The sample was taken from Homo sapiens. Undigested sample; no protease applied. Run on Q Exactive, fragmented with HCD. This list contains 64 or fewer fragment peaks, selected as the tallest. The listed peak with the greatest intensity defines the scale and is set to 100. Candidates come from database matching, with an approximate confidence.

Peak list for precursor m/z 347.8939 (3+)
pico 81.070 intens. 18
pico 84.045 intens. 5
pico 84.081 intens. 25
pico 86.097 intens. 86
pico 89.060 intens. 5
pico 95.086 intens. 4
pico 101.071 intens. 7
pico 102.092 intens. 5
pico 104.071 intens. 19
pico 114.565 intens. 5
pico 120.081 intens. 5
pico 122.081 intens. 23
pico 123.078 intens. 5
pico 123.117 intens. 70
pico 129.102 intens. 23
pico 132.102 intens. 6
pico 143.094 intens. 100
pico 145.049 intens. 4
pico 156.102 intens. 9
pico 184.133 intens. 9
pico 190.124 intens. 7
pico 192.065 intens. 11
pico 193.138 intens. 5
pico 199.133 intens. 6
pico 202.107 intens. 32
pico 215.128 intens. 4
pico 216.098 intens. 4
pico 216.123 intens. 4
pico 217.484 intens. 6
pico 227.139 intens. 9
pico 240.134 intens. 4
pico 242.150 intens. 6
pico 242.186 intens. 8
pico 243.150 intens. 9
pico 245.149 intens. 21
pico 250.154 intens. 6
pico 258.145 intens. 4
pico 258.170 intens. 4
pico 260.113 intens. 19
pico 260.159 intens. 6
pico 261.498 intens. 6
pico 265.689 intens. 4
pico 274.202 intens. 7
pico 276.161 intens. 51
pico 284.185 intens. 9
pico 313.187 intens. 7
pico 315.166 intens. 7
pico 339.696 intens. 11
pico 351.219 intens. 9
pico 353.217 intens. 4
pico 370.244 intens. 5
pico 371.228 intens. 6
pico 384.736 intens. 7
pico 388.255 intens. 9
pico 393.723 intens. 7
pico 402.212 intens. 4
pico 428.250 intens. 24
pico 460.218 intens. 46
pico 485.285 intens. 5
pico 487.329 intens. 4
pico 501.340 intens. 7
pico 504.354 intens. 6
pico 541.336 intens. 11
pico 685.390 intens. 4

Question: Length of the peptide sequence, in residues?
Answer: The peptide is 9 residues long.

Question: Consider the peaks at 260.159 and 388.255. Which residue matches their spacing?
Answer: A difference of 128.096 is observed; it matches lysine (K), residue mass 128.095.

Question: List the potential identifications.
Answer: KEIGLLKQL
Probability correct: 99%

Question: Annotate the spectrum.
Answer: 132.102 is y1, 260.159 is y2, 388.255 is y3, 501.340 is y4, 258.145 is b2, 371.228 is b3, 428.250 is b4, 541.336 is b5, 242.150 is y2-H2O, 370.244 is y3-H2O, 240.134 is b2-H2O, 353.217 is b3-H2O, 84.045 is imm. E-H2O, 84.081 is imm. K-NH3, 86.097 is imm. L/I, 101.071 is imm. Q

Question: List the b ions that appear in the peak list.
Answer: b2, b3, b4 and b5.

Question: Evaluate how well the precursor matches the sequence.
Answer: The theoretical value, m/z 347.8937, yields a relative error of +0.5 ppm.

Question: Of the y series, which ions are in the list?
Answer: y1, y2, y3 and y4.